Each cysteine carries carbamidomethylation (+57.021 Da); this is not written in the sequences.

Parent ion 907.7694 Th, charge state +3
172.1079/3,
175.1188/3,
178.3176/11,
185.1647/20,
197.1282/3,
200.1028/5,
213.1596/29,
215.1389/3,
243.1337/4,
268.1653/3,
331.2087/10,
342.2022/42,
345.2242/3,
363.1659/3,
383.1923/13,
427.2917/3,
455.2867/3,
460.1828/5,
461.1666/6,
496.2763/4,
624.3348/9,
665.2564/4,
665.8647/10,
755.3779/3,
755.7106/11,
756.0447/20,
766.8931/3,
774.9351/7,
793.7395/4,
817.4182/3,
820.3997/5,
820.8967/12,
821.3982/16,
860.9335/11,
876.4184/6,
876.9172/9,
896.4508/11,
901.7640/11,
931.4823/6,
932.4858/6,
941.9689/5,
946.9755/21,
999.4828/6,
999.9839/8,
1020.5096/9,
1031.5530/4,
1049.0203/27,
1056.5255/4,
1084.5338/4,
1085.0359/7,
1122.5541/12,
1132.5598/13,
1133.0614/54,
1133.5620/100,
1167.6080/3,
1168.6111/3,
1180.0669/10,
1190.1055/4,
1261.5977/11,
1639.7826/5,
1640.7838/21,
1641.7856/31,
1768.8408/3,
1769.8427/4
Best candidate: QAYDFGFTASTSDFTPAALRQDGVR
Estimated confidence: secure, 99%
Modified residues: none
Calculated monoisotopic mass: 2720.2831 Da
Error: +1.2 ppm
Share of listed intensity explained: 25%
Backbone bonds with an ion: 13 of 24
Neutral mass: 2720.286 Da
Stretches of unproven order: Q1-A2, S12-D13, F14-D22, G23-V24
Assignments: 1049.0203 (y20^2); 946.9755 (y18^2); 1122.5541 (y21^2); 896.4508 (y17^2); 860.9335 (y16^2); 901.7640 (p-18^3); 1261.5977 (y23^2); 331.2087 (y3); 1180.0669 (y22^2); 665.8647 (y12^2); 1020.5096 (y19^2); 461.1666 (b4-17); 460.1828 (b4-18); 200.1028 (b2); 665.2564 (b6-17); 172.1079 (a2); 175.1188 (y1); 817.4182 (y15^2); 363.1659 (b3); 766.8931 (y14^2)
Looks chimeric with: VIEIPGIDIQPCGGTHVLNTEEIGR (3+), giving 213.1596 (b2); 342.2022 (b3); 345.2242 (y3); 455.2867 (b4); 931.4823 (y8); 1167.6080 (y10); 1639.7826 (y15)

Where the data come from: The digest was prepared with trypsin. Fragmentation used: HCD.